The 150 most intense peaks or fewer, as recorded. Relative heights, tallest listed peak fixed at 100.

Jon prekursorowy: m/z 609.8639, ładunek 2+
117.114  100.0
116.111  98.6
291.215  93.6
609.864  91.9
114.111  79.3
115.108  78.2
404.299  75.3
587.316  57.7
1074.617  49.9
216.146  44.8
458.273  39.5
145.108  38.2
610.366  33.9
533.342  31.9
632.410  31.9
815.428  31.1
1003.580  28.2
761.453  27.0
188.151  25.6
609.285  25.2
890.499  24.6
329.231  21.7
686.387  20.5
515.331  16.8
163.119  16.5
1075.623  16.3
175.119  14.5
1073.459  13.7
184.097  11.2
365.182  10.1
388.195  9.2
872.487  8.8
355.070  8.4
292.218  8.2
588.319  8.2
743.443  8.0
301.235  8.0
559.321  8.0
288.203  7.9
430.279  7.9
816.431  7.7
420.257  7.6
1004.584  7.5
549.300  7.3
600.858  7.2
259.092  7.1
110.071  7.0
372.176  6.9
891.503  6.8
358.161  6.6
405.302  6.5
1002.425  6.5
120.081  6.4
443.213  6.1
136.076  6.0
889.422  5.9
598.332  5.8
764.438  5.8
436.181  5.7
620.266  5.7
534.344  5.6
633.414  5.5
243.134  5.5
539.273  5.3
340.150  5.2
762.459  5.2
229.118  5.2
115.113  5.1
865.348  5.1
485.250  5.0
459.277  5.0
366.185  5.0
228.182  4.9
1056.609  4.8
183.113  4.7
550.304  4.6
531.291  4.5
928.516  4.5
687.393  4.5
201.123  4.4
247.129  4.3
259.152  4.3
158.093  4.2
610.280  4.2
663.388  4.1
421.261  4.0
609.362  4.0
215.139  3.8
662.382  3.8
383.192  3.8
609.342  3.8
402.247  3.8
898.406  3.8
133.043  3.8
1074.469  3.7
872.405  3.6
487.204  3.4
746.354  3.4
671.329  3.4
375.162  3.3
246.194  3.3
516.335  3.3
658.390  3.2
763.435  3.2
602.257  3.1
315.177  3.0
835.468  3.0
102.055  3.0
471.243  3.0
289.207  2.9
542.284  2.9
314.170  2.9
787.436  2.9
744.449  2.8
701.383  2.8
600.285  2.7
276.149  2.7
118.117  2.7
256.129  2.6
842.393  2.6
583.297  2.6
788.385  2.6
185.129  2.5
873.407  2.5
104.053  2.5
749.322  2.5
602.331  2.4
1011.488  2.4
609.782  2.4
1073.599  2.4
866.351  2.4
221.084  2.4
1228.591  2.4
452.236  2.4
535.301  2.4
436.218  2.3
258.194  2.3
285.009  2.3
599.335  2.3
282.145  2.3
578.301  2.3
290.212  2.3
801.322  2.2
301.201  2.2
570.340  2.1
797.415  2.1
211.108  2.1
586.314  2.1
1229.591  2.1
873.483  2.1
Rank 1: [iTRAQ4plex]-ALEEVEIK[iTRAQ4plex]
ID confidence: 0.99
Modifications: an iTRAQ 4-plex tag on the N-terminus and an iTRAQ 4-plex tag on K8; Monoisotopic mass: 1217.7111 Da; Precursor error: +1.8 ppm; Matched intensity: 73%; Organism: Mus musculus; Measured neutral mass: 1217.713 Da
Identified fragments:
Imm-E	102.06
reporter ion	114.11
reporter ion	115.11
reporter ion	115.11
reporter ion	116.11
reporter ion	117.11
reporter ion iso1	118.12
tag ion	145.11
a1	188.15
internal-EV-CO	201.12
internal-EV-H2O	211.11
internal-LE-CO	215.14
b1	216.15
internal-EV	229.12
internal-LE	243.13
internal-EE	259.09
y1	291.22
y1 iso1	292.22
a2	301.24
b2	329.23
internal-EEV-H2O	340.15
internal-EEV	358.16
internal-LEE	372.18
y2	404.30
y2 iso1	405.30
a3	430.28
b3	458.27
b3 iso1	459.28
internal-LEEV	471.24
internal-EEVE	487.20
y3-H2O	515.33
y3-H2O iso1	516.34
y3	533.34
y3 iso1	534.34
a4	559.32
b4	587.32
b4 iso1	588.32
parent-H2O++	600.86
parent++	609.86
parent++ iso1	610.37
y4	632.41
y4 iso1	633.41
a5	658.39
b5	686.39
b5 iso1	687.39
y5-H2O	743.44
y5-H2O iso1	744.45
y5	761.45
y5 iso1	762.46
a6	787.44
b6-H2O	797.42
b6	815.43
b6 iso1	816.43
y6-H2O	872.49
y6-H2O iso1	873.48
y6	890.50
y6 iso1	891.50
b7	928.52
y7	1003.58
y7 iso1	1004.58

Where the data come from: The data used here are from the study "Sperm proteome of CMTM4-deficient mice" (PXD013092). The material is from Mus musculus. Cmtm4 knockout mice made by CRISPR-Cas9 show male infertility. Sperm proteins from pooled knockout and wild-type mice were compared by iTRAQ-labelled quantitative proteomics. Sample details: material: sperm; itraq mix: Cmtm4 knockout and wild type. Proteins were proteolysed with trypsin. Analysis was carried out on Q Exactive.